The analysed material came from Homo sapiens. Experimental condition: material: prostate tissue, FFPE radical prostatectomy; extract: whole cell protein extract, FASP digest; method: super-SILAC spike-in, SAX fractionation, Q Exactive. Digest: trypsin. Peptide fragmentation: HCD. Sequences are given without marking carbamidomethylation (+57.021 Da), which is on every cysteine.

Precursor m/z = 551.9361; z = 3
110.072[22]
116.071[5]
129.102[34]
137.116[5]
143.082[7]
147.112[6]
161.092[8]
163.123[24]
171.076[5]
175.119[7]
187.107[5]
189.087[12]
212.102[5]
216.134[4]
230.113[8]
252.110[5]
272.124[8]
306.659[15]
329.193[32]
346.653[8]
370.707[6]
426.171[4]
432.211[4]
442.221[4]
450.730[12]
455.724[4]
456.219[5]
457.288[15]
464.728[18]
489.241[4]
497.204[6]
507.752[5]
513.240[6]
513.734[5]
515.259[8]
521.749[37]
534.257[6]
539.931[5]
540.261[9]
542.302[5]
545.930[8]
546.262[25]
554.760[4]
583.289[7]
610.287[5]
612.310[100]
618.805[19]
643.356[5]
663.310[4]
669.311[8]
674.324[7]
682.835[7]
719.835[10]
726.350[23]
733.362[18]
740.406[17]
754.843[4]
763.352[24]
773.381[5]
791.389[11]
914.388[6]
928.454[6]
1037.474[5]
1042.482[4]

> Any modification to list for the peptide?
Modifications to report: none.

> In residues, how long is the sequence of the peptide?
It has 16 residues.

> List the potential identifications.
KSTTQASSHNPGEPGR, confident

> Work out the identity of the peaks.
110.07 -> imm. H | 161.09 -> ST-CO internal | 171.08 -> ST-H2O internal | 175.12 -> y1 | 189.09 -> ST internal | 212.10 -> NP internal | 216.13 -> b2 | 230.11 -> TQ internal | 252.11 -> HN internal | 306.66 -> y6(2+) | 329.19 -> y3 | 426.17 -> SSHN internal | 432.21 -> y8(2+) | 455.72 -> b9-H2O(2+) | 456.22 -> b9-NH3(2+) | 464.73 -> b9(2+) | 513.24 -> b10-NH3(2+) | 515.26 -> y5 | 521.75 -> b10(2+) | 545.93 -> p-H2O(3+) | 546.26 -> p-NH3(3+) | 554.76 -> y11(2+) | 612.31 -> y6 | 663.31 -> b13(2+) | 669.31 -> y13(2+) | 719.84 -> y14(2+) | 726.35 -> y7 | 754.84 -> y15-NH3(2+) | 763.35 -> y15(2+) | 773.38 -> b8-H2O | 791.39 -> b8 | 928.45 -> b9 | 1037.47 -> y10 | 1042.48 -> b10

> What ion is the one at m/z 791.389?
The peak at m/z 791.389 is the ion b8, which here means the first 8 residues (KSTTQASS), charge 1+.